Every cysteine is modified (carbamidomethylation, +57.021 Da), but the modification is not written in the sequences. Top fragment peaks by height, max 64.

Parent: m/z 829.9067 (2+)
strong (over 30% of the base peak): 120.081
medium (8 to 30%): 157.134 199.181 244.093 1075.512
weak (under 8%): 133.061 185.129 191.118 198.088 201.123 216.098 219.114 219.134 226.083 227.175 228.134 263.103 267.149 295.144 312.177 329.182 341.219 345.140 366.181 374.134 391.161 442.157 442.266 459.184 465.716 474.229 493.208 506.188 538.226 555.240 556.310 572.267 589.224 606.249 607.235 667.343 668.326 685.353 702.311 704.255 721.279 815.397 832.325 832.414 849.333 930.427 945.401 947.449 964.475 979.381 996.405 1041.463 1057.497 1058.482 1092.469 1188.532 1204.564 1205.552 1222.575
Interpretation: LINTNEFDQFFAIS 0.50 or IINTNEFDQFFAIS 0.50
Mass alone cannot separate the I and L versions.
Peak assignments, assuming the first:
120.08  immonium F
157.13  int. AI-CO
185.13  int. AI
191.12  int. FA-CO
198.09  int. NT-H2O
199.18  a2
201.12  y2-H2O
216.10  int. NT
219.11  int. FA
219.13  y2
226.08  int. NE-H2O
227.18  b2
228.13  int. IN
244.09  int. NE
263.10  int. FD
267.15  int. FF-CO
295.14  int. FF
329.18  int. INT
341.22  b3
345.14  int. TNE
366.18  int. FFA
391.16  int. NEF
442.27  b4
459.18  int. NTNE
506.19  int. NEFD
556.31  b5
667.34  b6-H2O
668.33  b6-NH3
685.35  b6
815.40  b7-NH3
832.41  b7
930.43  b8-NH3
947.45  b8
1057.50  b9-H2O
1058.48  b9-NH3
1075.51  b9
1204.56  b10-H2O
1205.55  b10-NH3
1222.58  b10

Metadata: Sample origin: Staphylococcus aureus. Recorded for this sample: strain: SA191REV (sequence type 239); material: cells; medium: LB. The enzyme used for digestion was trypsin. The instrument used was Q Exactive HF.